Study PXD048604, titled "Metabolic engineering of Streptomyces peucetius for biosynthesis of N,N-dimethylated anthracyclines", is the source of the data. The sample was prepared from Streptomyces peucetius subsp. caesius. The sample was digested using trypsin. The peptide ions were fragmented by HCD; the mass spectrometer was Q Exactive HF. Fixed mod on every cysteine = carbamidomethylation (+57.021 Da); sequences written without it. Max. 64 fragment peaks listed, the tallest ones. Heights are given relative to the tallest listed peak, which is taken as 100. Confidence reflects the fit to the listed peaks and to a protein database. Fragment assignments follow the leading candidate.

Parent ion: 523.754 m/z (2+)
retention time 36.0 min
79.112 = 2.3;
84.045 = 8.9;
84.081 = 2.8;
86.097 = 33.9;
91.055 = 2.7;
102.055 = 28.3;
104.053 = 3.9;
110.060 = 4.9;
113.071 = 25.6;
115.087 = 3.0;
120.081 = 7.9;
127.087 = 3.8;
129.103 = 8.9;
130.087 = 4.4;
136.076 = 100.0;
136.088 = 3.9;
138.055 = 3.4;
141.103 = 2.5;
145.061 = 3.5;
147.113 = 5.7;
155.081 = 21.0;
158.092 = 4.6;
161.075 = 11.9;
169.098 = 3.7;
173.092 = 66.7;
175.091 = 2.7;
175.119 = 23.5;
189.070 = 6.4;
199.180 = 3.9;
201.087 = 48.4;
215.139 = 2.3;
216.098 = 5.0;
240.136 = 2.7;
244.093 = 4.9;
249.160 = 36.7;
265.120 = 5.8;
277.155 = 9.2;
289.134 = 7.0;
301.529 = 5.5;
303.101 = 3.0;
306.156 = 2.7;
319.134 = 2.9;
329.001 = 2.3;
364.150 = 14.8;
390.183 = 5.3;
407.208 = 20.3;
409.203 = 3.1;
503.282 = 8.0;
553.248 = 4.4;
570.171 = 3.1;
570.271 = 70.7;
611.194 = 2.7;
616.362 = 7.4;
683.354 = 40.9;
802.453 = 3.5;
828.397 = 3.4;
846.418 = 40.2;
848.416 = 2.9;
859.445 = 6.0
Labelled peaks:
175.119 → y1+ +R
306.156 → y2+ +M
407.208 → y3+ +T
570.271 → y4+ +Y
683.354 → y5+ +I
846.418 → y6+ +Y
201.087 → b2+ +AE
364.150 → b3+ +Y
158.092 → y1-NH3+
289.134 → y2-NH3+
390.183 → y3-NH3+
553.248 → y4-NH3+
173.092 → a2+
249.160 → internal-YI-CO
265.120 → internal-YT
277.155 → internal-YI
84.045 → immonium E-H2O
86.097 → immonium L/I
102.055 → immonium E
104.053 → immonium M
136.076 → immonium Y
Sequence: AEYIYTMR
Probability: 99%
PTMs: none; Backbone bonds with an ion: 6 of 7; Protein: Energy-dependent translational throttle protein EttA (ettA, A0ABY6I5B5); Species: Streptomyces peucetius; Measured neutral mass: 1045.493 Da